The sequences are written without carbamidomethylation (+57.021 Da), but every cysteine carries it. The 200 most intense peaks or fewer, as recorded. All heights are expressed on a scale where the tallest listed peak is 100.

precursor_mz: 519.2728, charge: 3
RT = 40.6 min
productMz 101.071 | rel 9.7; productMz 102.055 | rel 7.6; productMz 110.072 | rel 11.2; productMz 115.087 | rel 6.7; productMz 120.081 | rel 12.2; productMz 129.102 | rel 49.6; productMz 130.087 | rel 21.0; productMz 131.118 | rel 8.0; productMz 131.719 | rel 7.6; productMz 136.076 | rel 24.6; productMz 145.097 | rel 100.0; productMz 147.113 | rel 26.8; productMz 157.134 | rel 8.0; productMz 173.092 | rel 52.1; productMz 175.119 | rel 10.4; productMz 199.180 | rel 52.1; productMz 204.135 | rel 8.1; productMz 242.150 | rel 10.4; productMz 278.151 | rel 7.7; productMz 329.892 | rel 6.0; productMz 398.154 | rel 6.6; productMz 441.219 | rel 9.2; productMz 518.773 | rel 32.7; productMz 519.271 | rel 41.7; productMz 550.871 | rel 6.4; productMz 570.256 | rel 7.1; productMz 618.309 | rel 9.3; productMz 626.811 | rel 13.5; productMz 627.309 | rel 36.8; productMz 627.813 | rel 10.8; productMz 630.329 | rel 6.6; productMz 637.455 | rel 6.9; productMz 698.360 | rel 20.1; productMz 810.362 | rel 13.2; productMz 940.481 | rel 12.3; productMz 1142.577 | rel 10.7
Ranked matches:
* TAIQTTEIKEYMK, probability 99%
PTMs: none
Calculated monoisotopic mass: 1554.7963 Da
Bonds covered: 8 of 12
From protein: Utrophin (UTRN, P46939)
Residues: 708-720
Protein's organism: Homo sapiens
Observed mass: 1554.797 Da
Peak annotations: [(147.113, "y1"), (278.151, "y2"), (441.219, "y3"), (570.256, "y4"), (698.360, "y5"), (940.481, "y7"), (1142.577, "y9"), (173.092, "b2"), (129.102, "y1-H2O"), (130.087, "y1-NH3"), (626.811, "y10-H2O^2"), (627.309, "y10-NH3^2"), (145.097, "a2"), (519.271, "precursor^3"), (242.150, "int. IQ"), (101.071, "immonium Q"), (102.055, "immonium E"), (136.076, "immonium Y"), (627.813, "y10-NH3^2 isotope")]

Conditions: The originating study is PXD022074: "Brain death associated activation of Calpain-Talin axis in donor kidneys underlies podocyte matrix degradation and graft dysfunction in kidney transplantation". The sample was prepared from Homo sapiens. The sample: run type: fraction series; material: kidney cortex biopsy, pooled; fraction: gel slice 03. Protein cleavage by trypsin. Data were collected on Q Exactive HF.